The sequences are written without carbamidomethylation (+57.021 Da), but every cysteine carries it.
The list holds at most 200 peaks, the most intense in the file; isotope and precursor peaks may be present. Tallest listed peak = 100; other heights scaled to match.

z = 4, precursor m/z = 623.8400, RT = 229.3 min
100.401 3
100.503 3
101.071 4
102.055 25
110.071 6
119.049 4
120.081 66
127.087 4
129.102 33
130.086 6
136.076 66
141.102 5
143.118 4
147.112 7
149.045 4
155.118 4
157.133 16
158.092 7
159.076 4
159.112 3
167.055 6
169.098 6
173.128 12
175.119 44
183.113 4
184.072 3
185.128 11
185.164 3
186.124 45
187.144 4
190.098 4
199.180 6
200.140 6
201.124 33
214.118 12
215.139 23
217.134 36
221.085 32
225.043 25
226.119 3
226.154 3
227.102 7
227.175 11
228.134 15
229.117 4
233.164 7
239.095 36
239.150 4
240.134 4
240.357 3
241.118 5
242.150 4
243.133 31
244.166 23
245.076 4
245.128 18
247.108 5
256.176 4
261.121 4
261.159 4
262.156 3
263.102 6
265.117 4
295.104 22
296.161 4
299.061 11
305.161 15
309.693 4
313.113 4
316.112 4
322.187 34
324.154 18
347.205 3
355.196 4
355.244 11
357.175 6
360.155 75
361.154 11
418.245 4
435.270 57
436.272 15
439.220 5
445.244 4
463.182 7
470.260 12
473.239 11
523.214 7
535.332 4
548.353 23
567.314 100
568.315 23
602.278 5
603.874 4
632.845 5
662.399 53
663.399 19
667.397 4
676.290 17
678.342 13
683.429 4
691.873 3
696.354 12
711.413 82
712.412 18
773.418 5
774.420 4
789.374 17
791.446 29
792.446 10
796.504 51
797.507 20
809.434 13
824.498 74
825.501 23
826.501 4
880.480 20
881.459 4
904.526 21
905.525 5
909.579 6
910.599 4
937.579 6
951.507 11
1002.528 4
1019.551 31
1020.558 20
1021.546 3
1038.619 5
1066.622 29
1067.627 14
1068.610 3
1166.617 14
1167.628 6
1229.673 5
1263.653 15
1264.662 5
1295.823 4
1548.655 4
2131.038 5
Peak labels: 175.119 y1 +R, 322.187 y2 +F, 435.270 y3 +I, 548.353 y4 +I, 662.399 y5 +N, 791.446 y6 +E, 904.526 y7 +L, 1019.551 y8 +D, 1166.617 y9 +F, 256.176 b2 +VR, 355.244 b3 +V, 711.413 b7, 824.498 b8 +I, 937.579 b9 +I, 1066.622 b10 +E, 1229.673 b11 +Y, 158.092 y1-17, 305.161 y2-17, 418.245 y3-17, 1002.528 y8-17, 239.150 b2-17, 120.081 b2-17^2, 535.332 b5-18, 347.205 b7-18^2, 796.504 a8, 909.579 a9, 357.175 int LEN, 360.155 int PFD, 470.260 int LENI, 473.239 int PFDL, 523.214 int YPFD, 602.278 int PFDLE, 102.055 immonium E, 136.076 immonium Y, 436.272 y3 13C, 663.399 y5 13C, 712.412 b7 13C, 792.446 y6 13C, 797.507 a8 13C, 825.501 b8 13C, 826.501 b8 13C2, 905.525 y7 13C, 1020.558 y8 13C, 1067.627 b10 13C, 1167.628 y9 13C
Call: VRVPTTGIIEYPFDLENIIFR
How sure: probable, 90%
Chemical formula: C117H182N28O32
Error: -6.7 ppm
Intensity explained: 51%
Residues whose order the peaks leave open: V1-R2, P4-G7

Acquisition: organism=Homo sapiens. Sample details: material: primary fibroblasts; treatment: untreated control; extract: cytoplasmic fraction; method: LC-MS/MS data-dependent, Q Exactive, label-free. Proteolysis was carried out with trypsin. The data were collected using HCD fragmentation.